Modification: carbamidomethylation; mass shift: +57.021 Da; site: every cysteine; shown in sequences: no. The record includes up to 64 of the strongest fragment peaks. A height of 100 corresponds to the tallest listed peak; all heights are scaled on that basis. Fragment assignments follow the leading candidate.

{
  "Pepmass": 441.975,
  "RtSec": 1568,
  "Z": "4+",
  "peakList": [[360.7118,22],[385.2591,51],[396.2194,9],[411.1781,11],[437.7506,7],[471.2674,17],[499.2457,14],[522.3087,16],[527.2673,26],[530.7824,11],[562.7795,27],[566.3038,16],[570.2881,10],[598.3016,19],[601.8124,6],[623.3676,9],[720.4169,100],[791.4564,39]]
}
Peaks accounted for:
  360.7118 y6²⁺
  385.2591 y3
  499.2457 b5
  522.3087 y4
  527.2673 y9²⁺
  530.7824 y10-CH4SO²⁺
  562.7795 y10²⁺
  566.3038 y11-CH4SO²⁺
  570.2881 b6
  598.3016 y11²⁺
  623.3676 y5
  720.4169 y6
  791.4564 y7
Proposed sequence: AAQDIAAADM[Oxidation]APTHPIR
Estimated confidence: near certain, 99%
Monoisotopic mass: 1763.8625 Da
Backbone bonds with an ion: 9 of 16
Source protein: 14-3-3-like protein G-BOX factor 14 lambda (GRF6, P48349)
Residues: 160-176
Species: Arabidopsis thaliana
Precursor neutral mass: 1763.871 Da

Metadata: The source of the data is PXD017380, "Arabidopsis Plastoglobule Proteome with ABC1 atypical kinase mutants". Source species: Arabidopsis thaliana. Experimental condition: strain: Col-0; time: 2.5 weeks growth; medium: soil, 16 hour photoperiod. Protease for the digest: trypsin. MS/MS acquired on Q Exactive.